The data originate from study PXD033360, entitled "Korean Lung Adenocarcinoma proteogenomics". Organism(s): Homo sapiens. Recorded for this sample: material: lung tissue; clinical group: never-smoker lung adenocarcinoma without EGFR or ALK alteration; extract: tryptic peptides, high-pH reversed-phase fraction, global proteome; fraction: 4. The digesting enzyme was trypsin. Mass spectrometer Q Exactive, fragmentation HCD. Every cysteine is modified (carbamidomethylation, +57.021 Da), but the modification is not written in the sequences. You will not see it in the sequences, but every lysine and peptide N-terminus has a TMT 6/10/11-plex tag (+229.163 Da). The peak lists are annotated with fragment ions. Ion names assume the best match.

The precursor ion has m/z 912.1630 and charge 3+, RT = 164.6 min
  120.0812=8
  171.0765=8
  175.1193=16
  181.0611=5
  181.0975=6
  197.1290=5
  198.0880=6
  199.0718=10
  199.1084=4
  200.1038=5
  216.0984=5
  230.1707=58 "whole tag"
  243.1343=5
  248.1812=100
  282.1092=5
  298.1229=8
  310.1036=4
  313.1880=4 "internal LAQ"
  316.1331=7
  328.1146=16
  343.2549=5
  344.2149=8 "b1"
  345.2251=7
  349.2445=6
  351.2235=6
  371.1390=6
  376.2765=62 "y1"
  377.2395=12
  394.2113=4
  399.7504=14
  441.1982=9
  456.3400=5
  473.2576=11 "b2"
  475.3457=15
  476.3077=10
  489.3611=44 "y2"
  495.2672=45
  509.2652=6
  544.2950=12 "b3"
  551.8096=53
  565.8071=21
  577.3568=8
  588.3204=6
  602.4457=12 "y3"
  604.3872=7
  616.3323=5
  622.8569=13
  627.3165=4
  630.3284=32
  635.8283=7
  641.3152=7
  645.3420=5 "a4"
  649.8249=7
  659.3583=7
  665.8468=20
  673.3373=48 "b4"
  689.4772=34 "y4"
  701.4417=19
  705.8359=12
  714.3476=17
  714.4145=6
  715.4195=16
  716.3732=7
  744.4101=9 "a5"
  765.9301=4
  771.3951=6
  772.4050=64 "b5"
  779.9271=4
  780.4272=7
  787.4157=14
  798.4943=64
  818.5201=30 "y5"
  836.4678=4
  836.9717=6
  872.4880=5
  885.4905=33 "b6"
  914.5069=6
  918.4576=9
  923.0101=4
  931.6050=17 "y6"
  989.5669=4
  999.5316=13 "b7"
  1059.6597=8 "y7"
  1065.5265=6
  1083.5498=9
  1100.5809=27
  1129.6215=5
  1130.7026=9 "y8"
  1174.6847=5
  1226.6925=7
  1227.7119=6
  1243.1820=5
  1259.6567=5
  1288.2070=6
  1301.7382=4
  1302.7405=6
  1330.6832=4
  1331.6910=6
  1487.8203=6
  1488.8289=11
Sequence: NEAEVINM[+15.9949]SEELAQLESILK
Estimated confidence: very likely
Next best: none in contention
PTMs: oxidation on M8
Chemical formula: C112[13C]8H202N26[15N]2O41S
Matched intensity: 35%
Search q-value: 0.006
Protein match: Protein furry homolog-like (FRYL, O94915)
Residues: 2861-2880
Precursor neutral mass: 2733.467 Da
Order not fixed by the main ion series: M8-L12